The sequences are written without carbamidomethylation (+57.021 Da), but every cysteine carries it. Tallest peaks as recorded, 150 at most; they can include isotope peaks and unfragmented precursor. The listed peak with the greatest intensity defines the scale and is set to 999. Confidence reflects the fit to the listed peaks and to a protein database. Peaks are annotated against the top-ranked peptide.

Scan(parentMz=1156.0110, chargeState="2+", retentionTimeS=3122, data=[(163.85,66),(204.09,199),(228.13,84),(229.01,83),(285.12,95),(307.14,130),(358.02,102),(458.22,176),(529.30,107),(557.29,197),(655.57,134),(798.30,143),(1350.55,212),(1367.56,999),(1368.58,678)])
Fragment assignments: y2 = 307.14, y6 = 798.30, y11 = 1367.56, b4 = 458.22, b5 = 557.29, y11-17 = 1350.55, int. LN = 228.13
Peptide: TELNVGSQDPPNFNTCTECK - fairly high, 90%
PTMs: only the fixed ones
Formula: C94H147N27O37S2
Error: +7.9 ppm
Matched intensity: 57%
Bonds covered: 5 of 19
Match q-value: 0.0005
Protein match: Protein piccolo (Pclo, Q9QYX7)
Measured neutral mass: 2310.007 Da
Order not shown by the fragments: T1-N4, G6-D9, P10-N14, T15-E18, C19-K20

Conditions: Sampled organism(s): Mus musculus. Sample details: material: brain tryptic digest; dose: 100 ng peptide injected. Proteolysis was carried out with trypsin. Instrument: Q Exactive (fragmentation by HCD).